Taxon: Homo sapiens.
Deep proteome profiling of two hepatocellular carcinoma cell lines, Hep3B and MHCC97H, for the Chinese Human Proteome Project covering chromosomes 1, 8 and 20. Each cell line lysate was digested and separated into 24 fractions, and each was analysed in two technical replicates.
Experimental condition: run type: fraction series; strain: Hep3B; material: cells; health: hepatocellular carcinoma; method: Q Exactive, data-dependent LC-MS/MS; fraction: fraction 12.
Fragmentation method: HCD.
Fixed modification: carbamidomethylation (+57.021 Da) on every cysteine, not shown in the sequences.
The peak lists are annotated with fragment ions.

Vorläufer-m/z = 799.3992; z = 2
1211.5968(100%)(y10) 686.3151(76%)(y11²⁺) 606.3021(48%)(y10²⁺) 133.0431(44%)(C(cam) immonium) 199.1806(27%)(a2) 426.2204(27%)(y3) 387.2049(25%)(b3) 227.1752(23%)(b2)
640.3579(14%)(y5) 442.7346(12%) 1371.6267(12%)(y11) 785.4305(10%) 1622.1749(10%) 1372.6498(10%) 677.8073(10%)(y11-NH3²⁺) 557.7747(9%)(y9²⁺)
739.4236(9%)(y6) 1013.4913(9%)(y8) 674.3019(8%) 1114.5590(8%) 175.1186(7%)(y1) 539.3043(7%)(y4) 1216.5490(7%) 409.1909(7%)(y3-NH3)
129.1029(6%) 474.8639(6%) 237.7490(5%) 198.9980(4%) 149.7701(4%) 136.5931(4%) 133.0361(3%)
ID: LICPTCNVTIHNR
Chance of being right: 99%
Modifications: only the fixed ones
Molecular formula: C66H112N22O20S2
Calculated mass: 1596.7865 Da
Error: -1.6 ppm
Share of listed intensity explained: 82%
Cleavages seen: 9 of 12
Protein match: Rho guanine nucleotide exchange factor 2 (ARHGEF2, Q92974)